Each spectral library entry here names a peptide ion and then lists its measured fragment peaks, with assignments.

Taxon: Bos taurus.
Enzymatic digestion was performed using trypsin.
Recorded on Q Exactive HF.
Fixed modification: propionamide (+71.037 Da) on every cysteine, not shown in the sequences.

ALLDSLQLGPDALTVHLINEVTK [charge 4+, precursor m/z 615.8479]
171.113 (0.183)
173.129 (0.616)
175.119 (0.118)
185.128 (0.517) <b2>
199.181 (1.000)
201.124 (0.543)
212.970 (0.261)
227.176 (0.418)
229.118 (0.191)
233.165 (0.399)
242.151 (0.176)
244.165 (0.188)
248.160 (0.204) <y2>
251.148 (0.135)
261.157 (0.139)
270.109 (0.153) <GPD internal>
270.142 (0.182)
298.139 (0.194) <LDS-H2O internal>
316.150 (0.167) <LDS internal>
322.186 (0.135)
341.219 (0.128) <LIN internal>
477.270 (0.141) <y8(2+)>
482.264 (0.156) <b5-H2O>
500.268 (0.248) <b5>
517.287 (0.238) <y14(3+)>
577.331 (0.186) <y10(2+)>
590.308 (0.191) <y5>
613.351 (0.139) <b6>
632.963 (0.129)
669.397 (0.170) <y12(2+)>
669.885 (0.130)
686.440 (0.200)
687.436 (0.302)
688.448 (0.141)
703.390 (0.297) <y6>
709.407 (0.268)
709.902 (0.278)
716.375 (0.132)
726.903 (0.230) <y13(2+)>
727.417 (0.249)
730.406 (0.175)
741.416 (0.178) <b7>
766.437 (0.140) <y14-H2O(2+)>
775.433 (0.541) <y14(2+)>
803.944 (0.605) <y15(2+)>
808.951 (0.121)
809.463 (0.832)
816.472 (0.188) <y7>
860.478 (0.342) <y16(2+)>
866.004 (0.153)
901.575 (0.132)
915.993 (0.155) <y17-NH3(2+)>
953.549 (0.451) <y8>
954.537 (0.123)
971.504 (0.364)
1030.607 (0.208)
1031.612 (0.252)
1032.628 (0.149)
1052.597 (0.176) <y9>
1061.547 (0.241)
1145.696 (0.129)
1153.654 (0.307) <y10>
1259.732 (0.168)
1417.792 (0.173)
Confidence: near certain, 99%

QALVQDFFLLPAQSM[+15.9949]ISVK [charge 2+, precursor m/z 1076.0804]
159.091 (0.047)
175.119 (0.127)
200.103 (0.150) <b2>
226.119 (0.045)
228.135 (0.079) <VQ internal>
244.093 (0.048) <QD internal>
262.149 (0.050)
285.193 (0.050) <a3>
295.142 (0.049) <FF internal>
295.177 (0.062) <b3-H2O>
296.161 (0.061) <b3-NH3>
297.158 (0.072) <PAQ internal>
303.556 (0.048)
313.187 (0.404) <b3>
325.187 (0.048)
333.214 (0.049) <y3>
343.163 (0.056) <VQD internal>
366.252 (0.051)
367.235 (0.075)
391.161 (0.074) <QDF internal>
394.245 (0.077) <b4-H2O>
395.229 (0.119) <b4-NH3>
410.169 (0.062) <DFF internal>
412.255 (0.083) <b4>
513.212 (0.053)
523.269 (0.057)
602.289 (0.161)
637.329 (0.087) <b6-H2O>
638.314 (0.164) <b6-NH3>
644.308 (0.099) <PAQSM[+15.9949]I internal>
717.316 (0.050)
757.380 (0.103)
784.398 (0.061) <b7-H2O>
785.378 (0.119) <b7-NH3>
812.395 (0.077)
912.515 (0.455) <y9-CH4SO>
925.467 (0.046)
931.445 (0.049)
932.450 (0.078) <b8-NH3>
949.483 (0.068) <b8>
976.515 (1.000) <y9>
1025.600 (0.133) <y10-CH4SO>
1034.503 (0.107)
1035.082 (0.051)
1044.556 (0.055) <b9-H2O>
1062.542 (0.058) <b9>
1067.567 (0.084) <precursor-NH3(2+)>
1089.603 (0.290) <y10>
1138.692 (0.068)
1157.632 (0.061) <b10-H2O>
1202.691 (0.190) <y11>
1285.743 (0.092) <y12-CH4SO>
1349.748 (0.140) <y12>
1392.637 (0.048)
1496.815 (0.058) <y13>
1497.792 (0.051)
1586.700 (0.049)
1611.834 (0.064) <y14>
1612.859 (0.058)
1658.872 (0.078)
1675.901 (0.072) <y15-CH4SO>
1722.905 (0.056) <y15-NH3>
1739.870 (0.059)
1740.891 (0.079)
Confidence: near certain, 99%